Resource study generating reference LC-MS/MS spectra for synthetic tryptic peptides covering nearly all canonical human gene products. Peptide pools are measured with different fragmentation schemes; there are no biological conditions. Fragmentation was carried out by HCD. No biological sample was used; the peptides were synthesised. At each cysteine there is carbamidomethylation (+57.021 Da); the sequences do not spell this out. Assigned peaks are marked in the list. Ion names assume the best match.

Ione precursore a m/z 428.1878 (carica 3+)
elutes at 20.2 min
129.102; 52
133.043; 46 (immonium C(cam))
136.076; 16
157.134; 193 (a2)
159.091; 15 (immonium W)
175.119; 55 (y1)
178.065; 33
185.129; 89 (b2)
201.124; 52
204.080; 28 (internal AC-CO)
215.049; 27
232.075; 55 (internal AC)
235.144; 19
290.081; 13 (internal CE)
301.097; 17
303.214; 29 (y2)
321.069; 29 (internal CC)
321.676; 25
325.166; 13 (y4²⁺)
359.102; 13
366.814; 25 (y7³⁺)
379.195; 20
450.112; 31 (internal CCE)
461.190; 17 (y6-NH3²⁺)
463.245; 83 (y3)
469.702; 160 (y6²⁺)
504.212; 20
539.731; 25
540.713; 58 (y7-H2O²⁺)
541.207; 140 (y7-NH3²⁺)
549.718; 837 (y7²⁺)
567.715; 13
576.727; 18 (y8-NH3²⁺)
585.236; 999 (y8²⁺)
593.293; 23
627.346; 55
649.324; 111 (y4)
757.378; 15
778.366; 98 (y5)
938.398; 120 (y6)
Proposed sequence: LACCEWCKR (prob. 0.99)
Mods: only the fixed ones; Monoisotopic mass: 1281.5417 Da; Error: -0.1 ppm; Bond coverage: 8 of 8; Order taken from the database: none